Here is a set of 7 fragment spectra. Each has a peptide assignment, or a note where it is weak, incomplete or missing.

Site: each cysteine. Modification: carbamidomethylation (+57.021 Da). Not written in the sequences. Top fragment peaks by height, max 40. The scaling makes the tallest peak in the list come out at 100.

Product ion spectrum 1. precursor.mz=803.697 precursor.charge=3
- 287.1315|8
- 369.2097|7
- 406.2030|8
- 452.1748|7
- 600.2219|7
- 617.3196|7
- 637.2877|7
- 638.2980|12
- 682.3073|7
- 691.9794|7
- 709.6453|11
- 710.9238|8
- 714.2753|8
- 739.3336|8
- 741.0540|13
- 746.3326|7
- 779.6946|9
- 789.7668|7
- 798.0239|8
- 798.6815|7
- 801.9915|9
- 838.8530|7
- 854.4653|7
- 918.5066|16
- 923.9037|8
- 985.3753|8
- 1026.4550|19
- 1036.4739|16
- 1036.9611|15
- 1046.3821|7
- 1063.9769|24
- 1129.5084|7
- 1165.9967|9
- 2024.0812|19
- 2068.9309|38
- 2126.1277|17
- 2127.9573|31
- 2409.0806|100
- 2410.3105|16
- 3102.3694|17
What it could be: no confident match

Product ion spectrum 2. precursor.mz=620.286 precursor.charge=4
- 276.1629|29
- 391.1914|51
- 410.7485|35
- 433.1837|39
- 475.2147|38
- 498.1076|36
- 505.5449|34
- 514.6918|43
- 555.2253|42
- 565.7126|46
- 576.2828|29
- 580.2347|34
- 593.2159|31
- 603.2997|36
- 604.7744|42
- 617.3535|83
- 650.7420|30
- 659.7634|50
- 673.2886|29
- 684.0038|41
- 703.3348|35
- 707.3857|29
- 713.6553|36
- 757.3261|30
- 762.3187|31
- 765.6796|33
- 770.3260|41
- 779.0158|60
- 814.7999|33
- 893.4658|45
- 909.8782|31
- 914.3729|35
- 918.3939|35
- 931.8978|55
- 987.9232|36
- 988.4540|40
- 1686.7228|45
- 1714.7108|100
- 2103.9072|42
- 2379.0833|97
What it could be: none found

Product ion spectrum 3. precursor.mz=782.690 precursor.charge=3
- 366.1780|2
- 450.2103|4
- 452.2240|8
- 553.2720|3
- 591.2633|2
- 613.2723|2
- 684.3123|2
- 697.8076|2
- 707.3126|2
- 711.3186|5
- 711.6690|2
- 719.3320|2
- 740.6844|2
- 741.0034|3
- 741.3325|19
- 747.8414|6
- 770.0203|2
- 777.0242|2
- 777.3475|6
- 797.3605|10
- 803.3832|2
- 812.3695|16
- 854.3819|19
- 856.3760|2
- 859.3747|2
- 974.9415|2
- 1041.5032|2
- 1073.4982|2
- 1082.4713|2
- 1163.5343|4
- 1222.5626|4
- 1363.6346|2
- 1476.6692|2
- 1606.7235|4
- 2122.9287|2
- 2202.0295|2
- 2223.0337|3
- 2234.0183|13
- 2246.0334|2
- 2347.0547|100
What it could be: unassigned

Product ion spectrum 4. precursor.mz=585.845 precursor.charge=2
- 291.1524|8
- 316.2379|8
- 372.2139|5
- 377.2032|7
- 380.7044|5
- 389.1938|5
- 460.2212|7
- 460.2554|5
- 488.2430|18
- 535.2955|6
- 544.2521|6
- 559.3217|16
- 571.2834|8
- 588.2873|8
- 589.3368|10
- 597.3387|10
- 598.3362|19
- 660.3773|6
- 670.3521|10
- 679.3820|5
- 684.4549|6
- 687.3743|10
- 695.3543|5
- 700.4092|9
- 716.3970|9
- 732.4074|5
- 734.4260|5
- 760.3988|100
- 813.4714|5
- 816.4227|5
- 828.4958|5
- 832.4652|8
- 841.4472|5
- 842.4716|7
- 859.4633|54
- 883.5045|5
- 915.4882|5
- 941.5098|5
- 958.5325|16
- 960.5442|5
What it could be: not identified

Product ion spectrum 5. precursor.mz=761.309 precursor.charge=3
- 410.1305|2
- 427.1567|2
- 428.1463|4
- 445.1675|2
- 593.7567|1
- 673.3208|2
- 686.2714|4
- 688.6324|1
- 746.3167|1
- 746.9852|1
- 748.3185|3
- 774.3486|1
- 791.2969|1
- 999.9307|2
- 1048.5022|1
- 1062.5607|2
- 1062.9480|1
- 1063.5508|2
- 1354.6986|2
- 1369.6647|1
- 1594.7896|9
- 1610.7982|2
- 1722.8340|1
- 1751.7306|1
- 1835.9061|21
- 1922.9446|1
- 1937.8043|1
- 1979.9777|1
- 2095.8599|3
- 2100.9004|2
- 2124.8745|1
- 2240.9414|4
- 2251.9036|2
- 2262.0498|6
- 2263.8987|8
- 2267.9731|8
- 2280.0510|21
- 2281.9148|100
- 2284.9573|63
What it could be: not identified

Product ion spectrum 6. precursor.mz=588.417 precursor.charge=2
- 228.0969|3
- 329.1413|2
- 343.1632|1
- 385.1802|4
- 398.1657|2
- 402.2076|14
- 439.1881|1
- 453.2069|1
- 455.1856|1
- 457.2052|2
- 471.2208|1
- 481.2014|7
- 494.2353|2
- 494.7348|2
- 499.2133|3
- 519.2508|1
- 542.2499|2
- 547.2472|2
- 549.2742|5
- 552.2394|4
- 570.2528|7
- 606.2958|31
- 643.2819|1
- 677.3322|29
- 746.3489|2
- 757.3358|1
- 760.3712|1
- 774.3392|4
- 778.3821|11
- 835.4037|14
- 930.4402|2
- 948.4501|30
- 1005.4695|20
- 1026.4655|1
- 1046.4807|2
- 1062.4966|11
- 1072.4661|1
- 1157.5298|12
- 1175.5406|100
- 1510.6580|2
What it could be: unknown

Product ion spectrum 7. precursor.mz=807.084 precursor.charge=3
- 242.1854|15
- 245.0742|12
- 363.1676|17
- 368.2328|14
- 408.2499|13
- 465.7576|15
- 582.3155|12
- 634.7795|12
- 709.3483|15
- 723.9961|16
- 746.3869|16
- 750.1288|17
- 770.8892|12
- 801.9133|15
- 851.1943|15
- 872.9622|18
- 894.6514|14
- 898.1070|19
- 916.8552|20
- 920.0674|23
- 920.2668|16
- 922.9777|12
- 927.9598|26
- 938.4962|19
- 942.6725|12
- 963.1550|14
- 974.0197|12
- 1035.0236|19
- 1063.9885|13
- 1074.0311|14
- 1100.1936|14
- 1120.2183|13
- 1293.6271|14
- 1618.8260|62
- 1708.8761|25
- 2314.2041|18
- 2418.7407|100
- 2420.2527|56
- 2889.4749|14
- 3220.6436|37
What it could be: unassigned

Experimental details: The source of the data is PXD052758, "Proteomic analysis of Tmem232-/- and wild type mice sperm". The analysed material came from Mus musculus. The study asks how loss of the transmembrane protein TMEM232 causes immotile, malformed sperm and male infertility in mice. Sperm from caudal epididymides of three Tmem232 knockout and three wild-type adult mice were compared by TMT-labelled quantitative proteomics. The proteins were cleaved with trypsin. The spectra were recorded on timsTOF Pro. Fragment peaks have been charge-reduced to 1+ wherever their charge could be determined.